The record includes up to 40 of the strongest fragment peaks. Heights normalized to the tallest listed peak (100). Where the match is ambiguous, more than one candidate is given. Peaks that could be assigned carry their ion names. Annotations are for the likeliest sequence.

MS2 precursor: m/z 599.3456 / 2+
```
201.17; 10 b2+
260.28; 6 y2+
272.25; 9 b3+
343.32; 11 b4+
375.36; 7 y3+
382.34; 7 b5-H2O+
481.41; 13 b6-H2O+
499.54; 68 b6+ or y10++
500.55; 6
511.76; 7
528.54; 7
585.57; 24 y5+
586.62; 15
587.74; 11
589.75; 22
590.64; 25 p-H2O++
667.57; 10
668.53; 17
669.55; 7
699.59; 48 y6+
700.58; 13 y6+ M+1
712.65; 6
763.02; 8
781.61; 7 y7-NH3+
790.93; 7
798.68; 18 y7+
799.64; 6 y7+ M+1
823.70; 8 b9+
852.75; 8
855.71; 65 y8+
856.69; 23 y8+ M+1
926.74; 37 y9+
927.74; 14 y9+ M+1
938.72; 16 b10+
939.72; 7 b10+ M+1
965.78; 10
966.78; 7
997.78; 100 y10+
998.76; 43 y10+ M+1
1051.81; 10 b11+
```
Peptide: TVAAGVNPLDIK [99%]
PTMs: none
Calculated mass: 1196.6765 Da
Precursor mass error: +0.1 ppm

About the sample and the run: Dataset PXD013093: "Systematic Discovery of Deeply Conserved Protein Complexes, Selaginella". Sample from Selaginella moellendorffii. The sample: run type: fraction series; material: green tissue; extract: native protein extract, size exclusion chromatography; fraction: SEC fraction 20. Cleavage enzyme: trypsin. Data were collected on Orbitrap Fusion Lumos. The fragment scans are low resolution (about ±0.5 m/z).